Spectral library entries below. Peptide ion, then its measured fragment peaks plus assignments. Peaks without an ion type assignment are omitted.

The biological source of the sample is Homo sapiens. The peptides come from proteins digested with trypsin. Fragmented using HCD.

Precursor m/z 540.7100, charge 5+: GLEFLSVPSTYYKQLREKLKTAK
120.081 <47.6> = F immonium;
129.102 <30.8> = y1-H2O;
130.086 <5.0> = y1-NH3;
136.075 <14.8> = Y immonium;
143.117 <100.0> = a2;
147.112 <8.8> = y1;
157.097 <11.7> = internal PS-CO;
159.112 <36.4> = internal SV-CO;
167.081 <3.0> = internal PS-H2O;
171.112 <33.4> = b2;
185.091 <15.5> = internal PS;
187.107 <7.3> = internal SV;
201.122 <6.7> = y2-NH3;
218.149 <2.7> = y2;
233.164 <25.2> = internal FL-CO;
249.122 <15.9> = internal EF-CO;
259.107 <6.3> = internal EF-H2O;
261.158 <7.1> = internal FL;
268.128 <15.2> = internal PST-H2O;
277.117 <7.7> = internal EF;
286.138 <5.6> = internal PST;
300.154 <8.2> = b3;
301.187 <2.4> = y3-H2O;
319.196 <9.0> = y3;
447.224 <5.5> = b4;
590.679 <10.3> = y14 3+;
607.882 <2.8> = y10 2+;
619.686 <13.7> = y15 3+;
629.324 <8.8> = b6-H2O;
652.040 <68.5> = y16 3+;
671.924 <8.1> = y11 2+;
744.452 <2.4> = y12-H2O 2+;
744.952 <5.2> = y12-NH3 2+;
753.462 <12.8> = y12 2+;
753.957 <13.6> = y12 2+ iso1;
834.994 <15.5> = y13 2+;
876.506 <3.0> = y14-H2O 2+;
885.512 <16.5> = y14 2+;
886.014 <21.5> = y14 2+ iso1;
920.031 <7.5> = y15-H2O 2+;
929.026 <14.7> = y15 2+;
929.534 <21.1> = y15 2+ iso1;
968.548 <2.4> = y16-H2O 2+;
969.049 <6.1> = y16-NH3 2+;
977.554 <25.7> = y16 2+
Certainty: 0.90